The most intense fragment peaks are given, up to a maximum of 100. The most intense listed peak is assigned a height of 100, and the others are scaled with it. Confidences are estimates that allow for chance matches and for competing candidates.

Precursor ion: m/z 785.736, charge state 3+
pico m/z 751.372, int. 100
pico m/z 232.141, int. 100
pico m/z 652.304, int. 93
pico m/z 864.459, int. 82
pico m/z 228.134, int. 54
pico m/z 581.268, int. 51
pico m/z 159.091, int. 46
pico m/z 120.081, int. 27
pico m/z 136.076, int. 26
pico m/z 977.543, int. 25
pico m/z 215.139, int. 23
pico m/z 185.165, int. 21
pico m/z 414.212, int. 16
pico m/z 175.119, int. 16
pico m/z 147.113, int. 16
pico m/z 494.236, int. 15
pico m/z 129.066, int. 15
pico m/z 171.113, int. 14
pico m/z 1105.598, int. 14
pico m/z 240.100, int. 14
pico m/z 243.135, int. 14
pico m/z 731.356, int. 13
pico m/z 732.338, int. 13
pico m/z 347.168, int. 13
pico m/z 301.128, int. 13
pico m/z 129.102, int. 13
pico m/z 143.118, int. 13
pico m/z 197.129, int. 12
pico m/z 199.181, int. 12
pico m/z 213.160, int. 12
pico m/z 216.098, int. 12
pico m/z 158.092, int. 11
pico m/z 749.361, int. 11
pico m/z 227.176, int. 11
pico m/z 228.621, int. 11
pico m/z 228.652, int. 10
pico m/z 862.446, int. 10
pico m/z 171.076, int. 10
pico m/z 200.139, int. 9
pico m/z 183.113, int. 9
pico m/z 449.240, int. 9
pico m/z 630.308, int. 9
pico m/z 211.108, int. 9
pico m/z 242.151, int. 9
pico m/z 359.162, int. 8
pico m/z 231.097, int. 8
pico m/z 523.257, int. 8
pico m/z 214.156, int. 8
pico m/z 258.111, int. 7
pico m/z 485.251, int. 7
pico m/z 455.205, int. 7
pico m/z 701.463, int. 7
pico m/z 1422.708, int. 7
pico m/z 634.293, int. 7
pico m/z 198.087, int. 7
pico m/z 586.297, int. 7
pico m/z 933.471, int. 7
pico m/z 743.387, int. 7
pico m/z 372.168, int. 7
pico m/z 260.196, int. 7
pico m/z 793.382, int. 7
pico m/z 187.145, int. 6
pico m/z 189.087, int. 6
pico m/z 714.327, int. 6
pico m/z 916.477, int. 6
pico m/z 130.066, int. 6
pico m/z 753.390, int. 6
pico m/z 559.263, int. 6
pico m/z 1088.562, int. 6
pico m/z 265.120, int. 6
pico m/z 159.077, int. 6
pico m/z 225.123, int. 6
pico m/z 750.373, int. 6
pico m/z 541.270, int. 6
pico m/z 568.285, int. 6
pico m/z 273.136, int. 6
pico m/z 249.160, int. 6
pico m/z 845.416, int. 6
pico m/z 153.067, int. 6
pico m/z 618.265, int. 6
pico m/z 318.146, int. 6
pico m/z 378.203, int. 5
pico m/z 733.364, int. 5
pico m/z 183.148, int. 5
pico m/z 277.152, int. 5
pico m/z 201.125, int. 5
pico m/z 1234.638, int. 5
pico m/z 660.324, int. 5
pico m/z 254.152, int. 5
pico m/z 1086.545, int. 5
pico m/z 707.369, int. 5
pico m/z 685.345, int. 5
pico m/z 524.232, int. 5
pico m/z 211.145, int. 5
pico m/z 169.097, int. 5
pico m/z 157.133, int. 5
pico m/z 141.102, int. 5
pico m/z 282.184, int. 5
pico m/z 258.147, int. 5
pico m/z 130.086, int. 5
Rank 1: INWATYLASTEQIIVASFDGR
P(correct): 0.99
Mods: none
Elemental formula: C107H163N27O33
Calculated mass: 2354.1907 Da
Explained intensity: 73%
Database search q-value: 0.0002
Observed mass: 2354.186 Da
Explained peaks: [(175.119, "y1"), (232.141, "y2"), (347.168, "y3"), (494.236, "y4"), (581.268, "y5"), (652.304, "y6"), (751.372, "y7"), (864.459, "y8"), (977.543, "y9"), (1105.598, "y10"), (1234.638, "y11"), (1422.708, "y13"), (228.134, "b2"), (414.212, "b3"), (485.251, "b4"), (586.297, "b5"), (749.361, "b6"), (862.446, "b7"), (158.092, "y1-NH3"), (634.293, "y6-H2O"), (318.146, "y6-NH3^2"), (733.364, "y7-H2O"), (1088.562, "y10-NH3"), (211.108, "b2-NH3"), (568.285, "b5-H2O"), (731.356, "b6-H2O"), (732.338, "b6-NH3"), (845.416, "b7-NH3"), (200.139, "a2"), (143.118, "internal-VA-CO"), (159.077, "internal-AS"), (171.076, "internal-ST-H2O"), (171.113, "internal-VA"), (185.165, "internal-IV-CO"), (189.087, "internal-ST"), (199.181, "internal-II-CO"), (213.160, "internal-IV"), (214.156, "internal-QI-CO"), (227.176, "internal-II"), (231.097, "internal-TE"), (242.151, "internal-QI"), (249.160, "internal-YL-CO"), (258.147, "internal-VAS"), (265.120, "internal-TY"), (273.136, "internal-NW-CO"), (277.152, "internal-YL"), (301.128, "internal-NW"), (372.168, "internal-NWA"), (378.203, "internal-TYL"), (449.240, "internal-ATYL"), (120.081, "imm(F)"), (136.076, "imm(Y)"), (159.091, "imm(W)")]

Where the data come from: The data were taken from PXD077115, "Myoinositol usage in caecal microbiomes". The origin of the sample is Gallus gallus. Sample details: material: enrichment culture cell pellet from caecal digesta; treatment: 13C-labelled myo-inositol, 1 mM; dose: 1 mM; time: 8 hour incubation; medium: anaerobic minimal medium, 39 °C. Cleavage enzyme: trypsin. MS instrument: Q Exactive HF | fragmentation: HCD.